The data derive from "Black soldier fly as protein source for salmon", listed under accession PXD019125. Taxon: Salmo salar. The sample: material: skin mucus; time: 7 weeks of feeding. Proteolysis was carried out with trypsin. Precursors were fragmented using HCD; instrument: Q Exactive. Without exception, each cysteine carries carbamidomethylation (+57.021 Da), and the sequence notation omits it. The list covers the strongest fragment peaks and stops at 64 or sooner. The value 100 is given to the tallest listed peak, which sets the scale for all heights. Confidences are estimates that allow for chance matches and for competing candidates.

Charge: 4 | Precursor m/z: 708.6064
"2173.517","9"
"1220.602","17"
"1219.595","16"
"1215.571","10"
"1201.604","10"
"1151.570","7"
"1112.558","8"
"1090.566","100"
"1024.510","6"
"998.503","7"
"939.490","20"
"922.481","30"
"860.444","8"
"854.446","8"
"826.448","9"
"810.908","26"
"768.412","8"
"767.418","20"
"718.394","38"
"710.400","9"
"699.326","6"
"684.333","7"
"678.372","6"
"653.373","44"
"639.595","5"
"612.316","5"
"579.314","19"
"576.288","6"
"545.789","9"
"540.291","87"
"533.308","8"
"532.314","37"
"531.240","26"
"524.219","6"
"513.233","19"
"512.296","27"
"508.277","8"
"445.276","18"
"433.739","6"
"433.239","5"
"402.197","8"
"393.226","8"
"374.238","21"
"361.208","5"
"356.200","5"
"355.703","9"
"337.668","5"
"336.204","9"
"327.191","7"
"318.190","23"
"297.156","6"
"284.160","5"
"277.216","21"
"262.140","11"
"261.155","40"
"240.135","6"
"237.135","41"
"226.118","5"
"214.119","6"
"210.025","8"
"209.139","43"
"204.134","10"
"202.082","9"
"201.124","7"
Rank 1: HVVGFLGGSGSNVSEGKEPAGFWSALGGK (very high, 99%)
Mods: none; Theoretical neutral mass: 2830.4038 Da; Precursor error: -2.6 ppm; Share of listed intensity explained: 74%; Protein: Macrophage-capping protein (LOC106598932, A0A1S3QZ97); Species: Salmo salar; Neutral mass: 2830.396 Da
Assignments:
"2173.517","9" (none)
"1220.602","17" (b25-H2O++)
"1219.595","16" (y12+)
"1215.571","10" (none)
"1201.604","10" (y12-H2O+)
"1151.570","7" (none)
"1112.558","8" (b12+)
"1090.566","100" (y11+)
"1024.510","6" (none)
"998.503","7" (b11+)
"939.490","20" (none)
"922.481","30" (y9+)
"860.444","8" (y17++)
"854.446","8" (b9+)
"826.448","9" (none)
"810.908","26" (y16++)
"768.412","8" (none)
"767.418","20" (b8+)
"718.394","38" (y7+)
"710.400","9" (b7+)
"699.326","6" (none)
"684.333","7" (none)
"678.372","6" (none)
"653.373","44" (b6+)
"639.595","5" (none)
"612.316","5" (none)
"579.314","19" (none)
"576.288","6" (none)
"545.789","9" (y11++)
"540.291","87" (b5+)
"533.308","8" (none)
"532.314","37" (y6+)
"531.240","26" (none)
"524.219","6" (none)
"513.233","19" (none)
"512.296","27" (a5+)
"508.277","8" (none)
"445.276","18" (y5+)
"433.739","6" (none)
"433.239","5" (y8++)
"402.197","8" (internal SEGK)
"393.226","8" (b4+)
"374.238","21" (y4+)
"361.208","5" (none)
"356.200","5" (none)
"355.703","9" (b7++)
"337.668","5" (none)
"336.204","9" (b3+)
"327.191","7" (b6++)
"318.190","23" (b3-H2O+)
"297.156","6" (none)
"284.160","5" (none)
"277.216","21" (none)
"262.140","11" (none)
"261.155","40" (y3+)
"240.135","6" (none)
"237.135","41" (b2+)
"226.118","5" (internal PAG)
"214.119","6" (internal NV)
"210.025","8" (none)
"209.139","43" (a2+)
"204.134","10" (y2+)
"202.082","9" (internal SN)
"201.124","7" (none)
Apparently also in the isolation window: TVM[Oxidation]ENFVAFVDK/2 at m/z 708.35, with b2+ 201.124, y2+ 262.140, y3+ 361.208, y4+ 508.277, y5+ 579.314, y8+ 939.490, y10+ 1215.571